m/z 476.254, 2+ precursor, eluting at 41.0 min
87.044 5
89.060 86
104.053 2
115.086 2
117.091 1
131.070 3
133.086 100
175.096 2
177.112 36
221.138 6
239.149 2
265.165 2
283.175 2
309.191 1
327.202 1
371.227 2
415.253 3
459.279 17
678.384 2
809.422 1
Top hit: AAMSSLLMK 90%
Theoretical neutral mass: 950.4929 Da | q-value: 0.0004 | Measured neutral mass: 950.493 Da
Peak identities: 104.053: M immonium | 115.086: a2 | 678.384: y6 | 809.422: y7

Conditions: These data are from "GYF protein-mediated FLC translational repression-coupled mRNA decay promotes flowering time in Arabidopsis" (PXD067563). Sample: Arabidopsis thaliana. The sample: material: seedlings; time: 1 week old; genotype: wild type; treatment: GFP-Trap pull-down; extract: GFP-Trap immunoprecipitate, on-bead digest. The sample was digested using trypsin. Instrument = Orbitrap Eclipse; fragmentation = HCD.